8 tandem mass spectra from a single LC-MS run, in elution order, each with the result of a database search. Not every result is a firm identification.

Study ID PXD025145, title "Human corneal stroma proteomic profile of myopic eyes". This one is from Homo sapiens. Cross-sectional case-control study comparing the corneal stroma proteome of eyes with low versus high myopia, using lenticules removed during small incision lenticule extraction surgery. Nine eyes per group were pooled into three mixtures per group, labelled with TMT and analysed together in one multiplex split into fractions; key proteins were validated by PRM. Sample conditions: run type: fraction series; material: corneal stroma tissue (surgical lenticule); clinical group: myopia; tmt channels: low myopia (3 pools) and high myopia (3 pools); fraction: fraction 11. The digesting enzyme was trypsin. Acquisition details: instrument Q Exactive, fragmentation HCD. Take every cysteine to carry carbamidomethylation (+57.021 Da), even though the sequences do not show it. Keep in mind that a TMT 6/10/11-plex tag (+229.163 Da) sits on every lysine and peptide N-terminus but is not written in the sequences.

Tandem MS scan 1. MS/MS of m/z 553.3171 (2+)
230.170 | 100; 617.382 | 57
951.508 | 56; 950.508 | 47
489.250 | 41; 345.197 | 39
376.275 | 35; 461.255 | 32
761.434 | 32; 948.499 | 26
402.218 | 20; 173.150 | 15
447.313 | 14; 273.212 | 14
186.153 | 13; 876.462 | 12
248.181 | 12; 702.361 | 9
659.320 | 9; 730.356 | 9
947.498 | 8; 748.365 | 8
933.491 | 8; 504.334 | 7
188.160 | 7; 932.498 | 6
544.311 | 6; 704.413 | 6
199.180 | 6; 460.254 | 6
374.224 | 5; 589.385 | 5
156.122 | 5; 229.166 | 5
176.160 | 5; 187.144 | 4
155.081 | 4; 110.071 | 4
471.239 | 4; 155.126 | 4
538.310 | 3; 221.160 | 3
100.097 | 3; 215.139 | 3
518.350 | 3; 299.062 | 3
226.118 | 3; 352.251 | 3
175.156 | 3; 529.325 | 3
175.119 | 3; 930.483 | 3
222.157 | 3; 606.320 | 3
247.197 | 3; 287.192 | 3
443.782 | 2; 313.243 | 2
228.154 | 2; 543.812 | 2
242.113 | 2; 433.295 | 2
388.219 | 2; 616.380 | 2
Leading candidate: DGSP(ox)GAK (0.90)
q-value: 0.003
Protein: Collagen alpha-1(I) chain (COL1A1, P02452)
Order not fixed by the main ion series: none
Annotation: 376.275 is y1, 447.313 is y2, 504.334 is y3, 617.382 is y4, 704.413 is y5, 761.434 is y6, 345.197 is b1, 402.218 is b2, 489.250 is b3, 659.320 is b5, 730.356 is b6, 471.239 is b3-H2O, 374.224 is a2, 461.255 is a3, 702.361 is a6, 544.311 is prec-H2O 2+, 242.113 is int. P(ox)GA, 230.170 is tag ion

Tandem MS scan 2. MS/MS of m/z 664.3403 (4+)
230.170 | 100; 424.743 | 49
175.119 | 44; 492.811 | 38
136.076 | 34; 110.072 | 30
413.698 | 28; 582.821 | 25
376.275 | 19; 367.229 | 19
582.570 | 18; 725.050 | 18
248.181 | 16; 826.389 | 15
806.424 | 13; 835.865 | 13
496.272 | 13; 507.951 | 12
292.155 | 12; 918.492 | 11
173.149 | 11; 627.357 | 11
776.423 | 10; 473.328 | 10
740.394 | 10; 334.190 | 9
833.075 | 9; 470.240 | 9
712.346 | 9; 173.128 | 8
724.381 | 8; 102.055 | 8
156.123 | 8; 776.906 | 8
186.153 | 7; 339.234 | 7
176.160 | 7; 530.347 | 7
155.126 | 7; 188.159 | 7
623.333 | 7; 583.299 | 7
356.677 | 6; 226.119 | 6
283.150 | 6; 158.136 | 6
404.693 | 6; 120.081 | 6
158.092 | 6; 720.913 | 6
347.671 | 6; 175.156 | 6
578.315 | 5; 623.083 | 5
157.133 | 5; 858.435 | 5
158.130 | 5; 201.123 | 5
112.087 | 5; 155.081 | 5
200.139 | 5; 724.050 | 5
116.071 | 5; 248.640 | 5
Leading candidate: HESENLYSIACDKPQQVR with a sodium ion in place of a proton (+21.982 Da); the site is not settled (0.90)
Protein: Collagen alpha-2(VI) chain (COL6A2, P12110)
Annotation: 175.119 is y1, 627.357 is y5, 492.811 is y6 2+, 776.906 is y11 2+, 858.435 is y12 2+, 367.229 is b1, 496.272 is b2, 248.640 is b2 2+, 583.299 is b3, 292.155 is b3 2+, 712.346 is b4, 356.677 is b4 2+, 826.389 is b5, 413.698 is b5 2+, 470.240 is b6 2+, 835.865 is b12 2+, 158.092 is y1-NH3, 724.381 is y10-H2O 2+, 283.150 is b3-H2O 2+, 347.671 is b4-H2O 2+, 404.693 is b5-H2O 2+, 339.234 is a1, 173.128 is int. SI-CO, 201.123 is int. SI, 226.119 is int. PQ, 102.055 is imm. E, 110.072 is imm. H, 112.087 is imm. R-NH3, 136.076 is imm. Y, 230.170 is tag ion

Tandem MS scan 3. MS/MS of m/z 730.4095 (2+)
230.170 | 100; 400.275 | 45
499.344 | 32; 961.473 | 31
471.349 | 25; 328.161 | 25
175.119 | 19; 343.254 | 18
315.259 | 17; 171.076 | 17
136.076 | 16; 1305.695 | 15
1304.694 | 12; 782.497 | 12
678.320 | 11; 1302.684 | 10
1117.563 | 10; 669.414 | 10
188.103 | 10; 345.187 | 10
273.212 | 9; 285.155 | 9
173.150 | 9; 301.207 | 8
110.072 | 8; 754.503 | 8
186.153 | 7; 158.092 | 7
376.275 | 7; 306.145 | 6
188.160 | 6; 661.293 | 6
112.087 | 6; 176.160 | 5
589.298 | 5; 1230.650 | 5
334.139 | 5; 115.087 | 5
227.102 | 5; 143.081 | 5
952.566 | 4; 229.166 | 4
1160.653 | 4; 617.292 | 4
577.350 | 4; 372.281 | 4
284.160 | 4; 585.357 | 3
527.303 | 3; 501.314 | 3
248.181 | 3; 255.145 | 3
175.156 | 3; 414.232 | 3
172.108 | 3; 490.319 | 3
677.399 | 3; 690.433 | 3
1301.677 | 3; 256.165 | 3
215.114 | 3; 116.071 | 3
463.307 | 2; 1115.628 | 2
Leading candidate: LGVP(ox)GLP(ox)GYP(ox)GR (0.75); else none of these (0.25)
Annotation: 175.119 is y1, 345.187 is y3, 678.320 is y6, 961.473 is y9, 1117.563 is y11, 343.254 is b1, 400.275 is b2, 499.344 is b3, 669.414 is b5, 782.497 is b6, 952.566 is b8, 1115.628 is b9, 158.092 is y1-NH3, 215.114 is y2-NH3, 328.161 is y3-NH3, 661.293 is y6-NH3, 315.259 is a1, 372.281 is a2, 471.349 is a3, 754.503 is a6, 143.081 is int. P(ox)G-CO, 171.076 is int. P(ox)G, 284.160 is int. P(ox)GL, 334.139 is int. P(ox)GY, 617.292 is int. P(ox)GLP(ox)GY, 112.087 is imm. R-NH3, 136.076 is imm. Y, 230.170 is tag ion

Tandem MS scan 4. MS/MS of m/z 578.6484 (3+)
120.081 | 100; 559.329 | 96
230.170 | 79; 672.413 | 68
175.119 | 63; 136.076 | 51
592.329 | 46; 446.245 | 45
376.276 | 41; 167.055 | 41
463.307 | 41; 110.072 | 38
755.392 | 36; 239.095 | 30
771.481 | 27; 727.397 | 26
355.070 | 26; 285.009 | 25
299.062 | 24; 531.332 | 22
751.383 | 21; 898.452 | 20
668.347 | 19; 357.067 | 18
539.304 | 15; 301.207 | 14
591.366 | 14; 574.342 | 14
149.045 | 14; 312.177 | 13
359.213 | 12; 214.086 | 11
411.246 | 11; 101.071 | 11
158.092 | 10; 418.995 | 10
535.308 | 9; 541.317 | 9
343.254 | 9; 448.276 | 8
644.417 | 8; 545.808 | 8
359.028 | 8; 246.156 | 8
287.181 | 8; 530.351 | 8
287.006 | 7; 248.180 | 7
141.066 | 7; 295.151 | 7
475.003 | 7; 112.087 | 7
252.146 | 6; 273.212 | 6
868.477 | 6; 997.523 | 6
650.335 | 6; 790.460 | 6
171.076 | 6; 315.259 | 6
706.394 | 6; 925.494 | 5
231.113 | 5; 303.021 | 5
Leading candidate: ESLIVFM(ox)EQVHR as its M+1 isotope (0.99)
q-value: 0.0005
Protein: Inactive carboxypeptidase-like protein X2 (CPXM2, Q8N436)
Order not fixed by the main ion series: F6-M7
Annotation: 175.119 is y1, 312.177 is y2, 411.246 is y3, 539.304 is y4, 668.347 is y5, 359.213 is b1, 446.245 is b2, 559.329 is b3, 672.413 is b4, 771.481 is b5, 158.092 is y1-NH3, 295.151 is y2-NH3, 650.335 is y5-H2O, 751.383 is y6-CH4SO, 898.452 is y7-CH4SO, 997.523 is y8-CH4SO, 541.317 is b3-H2O, 531.332 is a3, 644.417 is a4, 101.071 is imm. Q, 110.072 is imm. H, 112.087 is imm. R-NH3, 120.081 is imm. F, 230.170 is tag ion

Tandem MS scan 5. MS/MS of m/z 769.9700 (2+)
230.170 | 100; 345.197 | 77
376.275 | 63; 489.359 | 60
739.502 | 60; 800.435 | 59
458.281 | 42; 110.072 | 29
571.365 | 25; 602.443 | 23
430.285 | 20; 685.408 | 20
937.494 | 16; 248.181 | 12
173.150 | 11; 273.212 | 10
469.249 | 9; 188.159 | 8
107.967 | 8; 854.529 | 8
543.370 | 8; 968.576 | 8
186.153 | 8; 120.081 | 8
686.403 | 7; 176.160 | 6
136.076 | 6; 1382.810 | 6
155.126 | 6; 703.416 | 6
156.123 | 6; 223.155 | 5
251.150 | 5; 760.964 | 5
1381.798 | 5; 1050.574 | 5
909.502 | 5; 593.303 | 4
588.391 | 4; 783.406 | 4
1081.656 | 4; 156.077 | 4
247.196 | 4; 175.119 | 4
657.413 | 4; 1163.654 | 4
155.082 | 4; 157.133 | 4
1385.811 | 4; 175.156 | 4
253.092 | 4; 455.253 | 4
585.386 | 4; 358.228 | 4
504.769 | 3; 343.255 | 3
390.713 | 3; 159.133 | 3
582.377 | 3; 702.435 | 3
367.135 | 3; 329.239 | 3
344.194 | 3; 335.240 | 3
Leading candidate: DLLNN(deam)HILK (0.99)
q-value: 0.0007
Protein: Transforming growth factor-beta-induced protein ig-h3 (TGFBI, Q15582)
Order not fixed by the main ion series: none
Annotation: 376.275 is y1, 489.359 is y2, 602.443 is y3, 739.502 is y4, 854.529 is y5, 968.576 is y6, 1081.656 is y7, 345.197 is b1, 458.281 is b2, 571.365 is b3, 685.408 is b4, 800.435 is b5, 937.494 is b6, 469.249 is b6 2+, 1050.574 is b7, 1163.654 is b8, 783.406 is b5-NH3, 430.285 is a2, 543.370 is a3, 657.413 is a4, 909.502 is a6, 760.964 is prec-H2O 2+, 223.155 is int. HI-CO, 251.150 is int. HI, 253.092 is int. N(deam)H, 367.135 is int. NN(deam)H, 110.072 is imm. H, 230.170 is tag ion

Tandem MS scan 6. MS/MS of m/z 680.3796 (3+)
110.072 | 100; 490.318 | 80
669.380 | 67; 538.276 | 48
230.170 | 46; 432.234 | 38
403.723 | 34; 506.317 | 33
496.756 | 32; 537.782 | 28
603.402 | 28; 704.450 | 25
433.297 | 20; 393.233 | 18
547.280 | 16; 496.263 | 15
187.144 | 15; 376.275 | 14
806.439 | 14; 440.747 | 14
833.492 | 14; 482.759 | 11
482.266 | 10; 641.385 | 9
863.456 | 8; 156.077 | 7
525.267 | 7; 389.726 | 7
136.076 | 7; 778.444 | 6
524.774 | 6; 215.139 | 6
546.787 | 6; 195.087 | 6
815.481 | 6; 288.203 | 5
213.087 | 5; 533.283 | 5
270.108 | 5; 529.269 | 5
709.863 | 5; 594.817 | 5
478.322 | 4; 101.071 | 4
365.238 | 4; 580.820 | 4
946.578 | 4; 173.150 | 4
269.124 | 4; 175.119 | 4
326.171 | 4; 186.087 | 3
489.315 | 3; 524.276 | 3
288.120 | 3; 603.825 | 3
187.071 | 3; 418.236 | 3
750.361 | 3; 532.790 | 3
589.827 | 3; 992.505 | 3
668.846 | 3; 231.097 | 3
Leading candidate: YLYHGQ(deam)TLETLGGK (0.98)
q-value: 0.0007
Protein: Transforming growth factor-beta-induced protein ig-h3 (TGFBI, Q15582)
Order not fixed by the main ion series: none
Annotation: 376.275 is y1, 433.297 is y2, 490.318 is y3, 603.402 is y4, 704.450 is y5, 833.492 is y6, 946.578 is y7, 393.233 is b1, 506.317 is b2, 669.380 is b3, 806.439 is b4, 403.723 is b4 2+, 863.456 is b5, 432.234 is b5 2+, 992.505 is b6, 496.756 is b6 2+, 547.280 is b7 2+, 603.825 is b8 2+, 815.481 is y6-H2O, 538.276 is b7-H2O 2+, 594.817 is b8-H2O 2+, 709.863 is b10-H2O 2+, 365.238 is a1, 478.322 is a2, 641.385 is a3, 778.444 is a4, 187.071 is int. GQ(deam), 187.144 is int. TL-CO, 195.087 is int. HG, 213.087 is int. Q(deam)T-H2O, 215.139 is int. TL, 231.097 is int. Q(deam)T, 270.108 is int. GQ(deam)T-H2O, 288.120 is int. GQ(deam)T, 110.072 is imm. H, 136.076 is imm. Y, 230.170 is tag ion

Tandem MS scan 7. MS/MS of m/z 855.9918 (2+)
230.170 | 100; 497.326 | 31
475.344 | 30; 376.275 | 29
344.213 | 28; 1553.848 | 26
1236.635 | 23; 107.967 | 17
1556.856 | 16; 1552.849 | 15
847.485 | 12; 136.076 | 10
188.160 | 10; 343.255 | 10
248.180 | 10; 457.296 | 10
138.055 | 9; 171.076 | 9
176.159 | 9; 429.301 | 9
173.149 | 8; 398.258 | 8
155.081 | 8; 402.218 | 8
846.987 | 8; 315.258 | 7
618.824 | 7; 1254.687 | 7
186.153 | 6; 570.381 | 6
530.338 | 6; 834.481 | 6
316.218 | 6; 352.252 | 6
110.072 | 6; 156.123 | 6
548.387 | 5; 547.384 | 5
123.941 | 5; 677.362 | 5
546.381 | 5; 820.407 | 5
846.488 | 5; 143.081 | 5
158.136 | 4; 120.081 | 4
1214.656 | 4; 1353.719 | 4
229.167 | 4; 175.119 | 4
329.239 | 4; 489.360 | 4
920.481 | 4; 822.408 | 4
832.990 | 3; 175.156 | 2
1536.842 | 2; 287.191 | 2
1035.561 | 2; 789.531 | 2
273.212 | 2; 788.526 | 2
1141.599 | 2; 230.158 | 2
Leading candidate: NILTSNNIDVK + a sodium ion in place of a proton (+21.982 Da) (site open) (0.90)
Protein: Apolipoprotein D (APOD, P05090)
Annotation: 376.275 is y1, 475.344 is y2, 1141.599 is y8, 1254.687 is y9, 344.213 is b1, 457.296 is b2, 570.381 is b3, 1236.635 is b9, 316.218 is a1, 429.301 is a2, 846.987 is prec-H2O 2+, 847.485 is prec-NH3 2+, 230.170 is tag ion

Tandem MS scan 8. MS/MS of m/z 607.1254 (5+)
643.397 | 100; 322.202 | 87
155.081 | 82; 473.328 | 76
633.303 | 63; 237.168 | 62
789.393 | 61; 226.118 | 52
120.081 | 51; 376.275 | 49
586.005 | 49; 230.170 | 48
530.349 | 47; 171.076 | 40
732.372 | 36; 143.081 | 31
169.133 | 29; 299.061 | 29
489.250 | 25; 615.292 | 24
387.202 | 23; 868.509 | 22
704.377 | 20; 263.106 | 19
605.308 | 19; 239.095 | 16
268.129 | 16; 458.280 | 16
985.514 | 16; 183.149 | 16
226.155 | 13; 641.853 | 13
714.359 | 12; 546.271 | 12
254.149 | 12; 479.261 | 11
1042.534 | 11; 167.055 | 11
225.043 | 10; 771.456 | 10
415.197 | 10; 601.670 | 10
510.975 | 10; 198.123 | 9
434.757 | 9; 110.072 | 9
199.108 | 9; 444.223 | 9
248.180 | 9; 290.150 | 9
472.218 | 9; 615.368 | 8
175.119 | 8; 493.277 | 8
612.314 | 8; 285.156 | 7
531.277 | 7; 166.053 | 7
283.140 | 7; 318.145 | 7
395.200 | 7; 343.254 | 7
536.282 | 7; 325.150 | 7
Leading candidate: GSDGSVGPVGPAGPIGSAGPP(ox)GFPGAP(ox)GPK (0.35); else none of these (0.65)
Annotation: 376.275 is y1, 473.328 is y2, 237.168 is y2 2+, 530.349 is y3, 643.397 is y4, 322.202 is y4 2+, 771.456 is y6, 868.509 is y7, 434.757 is y7 2+, 641.853 is y11 2+, 489.250 is b3, 546.271 is b4, 633.303 is b5, 732.372 is b6, 789.393 is b7, 985.514 is b9, 1042.534 is b10, 615.292 is b5-H2O, 714.359 is b6-H2O, 605.308 is a5, 704.377 is a6, 143.081 is int. P(ox)G-CO, 155.081 is int. GP, 171.076 is int. P(ox)G, 226.118 is int. GPA, 254.149 is int. VGP, 268.129 is int. GPP(ox), 283.140 is int. GPAG, 318.145 is int. P(ox)GF, 325.150 is int. GPP(ox)G, 415.197 is int. PP(ox)GF, 472.218 is int. P(ox)GFPG, 479.261 is int. PVGPAG, 493.277 is int. PAGPIG, 120.081 is imm. F, 230.170 is tag ion